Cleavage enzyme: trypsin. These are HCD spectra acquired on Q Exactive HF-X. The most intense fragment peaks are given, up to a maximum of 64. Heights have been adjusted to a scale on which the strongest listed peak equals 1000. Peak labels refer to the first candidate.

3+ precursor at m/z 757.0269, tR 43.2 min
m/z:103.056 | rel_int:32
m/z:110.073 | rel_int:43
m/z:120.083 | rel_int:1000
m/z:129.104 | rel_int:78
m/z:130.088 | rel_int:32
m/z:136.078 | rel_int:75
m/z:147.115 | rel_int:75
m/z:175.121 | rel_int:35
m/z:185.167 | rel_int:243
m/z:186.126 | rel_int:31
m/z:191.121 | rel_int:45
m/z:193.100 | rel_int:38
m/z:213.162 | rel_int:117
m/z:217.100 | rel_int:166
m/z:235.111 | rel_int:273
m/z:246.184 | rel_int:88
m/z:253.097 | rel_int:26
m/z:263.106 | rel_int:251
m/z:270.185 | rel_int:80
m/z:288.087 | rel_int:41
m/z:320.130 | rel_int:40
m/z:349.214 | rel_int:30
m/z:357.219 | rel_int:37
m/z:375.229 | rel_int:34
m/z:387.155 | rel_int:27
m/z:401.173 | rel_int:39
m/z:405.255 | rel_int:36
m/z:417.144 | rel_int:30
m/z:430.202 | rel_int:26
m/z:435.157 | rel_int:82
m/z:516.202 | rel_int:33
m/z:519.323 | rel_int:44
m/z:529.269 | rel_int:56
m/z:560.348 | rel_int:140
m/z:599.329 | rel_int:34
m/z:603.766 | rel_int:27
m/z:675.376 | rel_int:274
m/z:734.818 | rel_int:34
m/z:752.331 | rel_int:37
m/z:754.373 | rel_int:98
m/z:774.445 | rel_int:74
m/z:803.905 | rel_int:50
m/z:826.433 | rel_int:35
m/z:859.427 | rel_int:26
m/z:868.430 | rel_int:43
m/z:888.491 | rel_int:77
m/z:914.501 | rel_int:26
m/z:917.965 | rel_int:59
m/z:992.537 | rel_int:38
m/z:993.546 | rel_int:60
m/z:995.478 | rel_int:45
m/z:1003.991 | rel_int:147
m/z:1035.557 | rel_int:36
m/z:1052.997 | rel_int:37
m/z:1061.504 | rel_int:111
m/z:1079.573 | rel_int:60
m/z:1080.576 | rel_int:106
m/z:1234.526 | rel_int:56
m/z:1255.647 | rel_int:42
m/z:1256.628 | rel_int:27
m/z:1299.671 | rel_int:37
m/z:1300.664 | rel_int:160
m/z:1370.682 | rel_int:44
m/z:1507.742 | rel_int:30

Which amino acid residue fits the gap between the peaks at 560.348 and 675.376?
The separation is 115.028, consistent with asparagine (N) with deamidation at residue mass 115.027.

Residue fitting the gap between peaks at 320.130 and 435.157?
The gap amounts to 115.027; the matching residue is aspartate (D) at residue mass 115.027.

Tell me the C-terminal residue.
Lysine (K)

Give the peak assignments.
147.115 [y1], 246.184 [y2], 375.229 [y3], 560.348 [y5], 675.376 [y6], 774.445 [y7], 888.491 [y8], 1035.557 [y9], 1255.647 [y11], 1370.682 [y12], 1507.742 [y13], 754.373 [y13++], 803.905 [y14++], 868.430 [y15++], 917.965 [y16++], 1003.991 [y18++], 1061.504 [y19++], 263.106 [b2], 320.130 [b3], 435.157 [b4], 1234.526 [b11], 129.104 [y1-H2O], 130.088 [y1-NH3], 357.219 [y3-H2O], 859.427 [y15-H2O++], 995.478 [y18-NH3++], 1052.997 [y19-NH3++], 417.144 [b4-H2O], 235.111 [a2], 186.126 [int GK], 253.097 [int HD], 288.087 [int DGD], 387.155 [int DGDV], 401.173 [int GDVE], 430.202 [int N(+0.98)GKE], 110.073 [Imm-H], 120.083 [Imm-F], 136.078 [Imm-Y]

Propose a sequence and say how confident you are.
FDGDVEVHDGYFNVN(+0.98)GKEVK
Confidence in the match: 0.99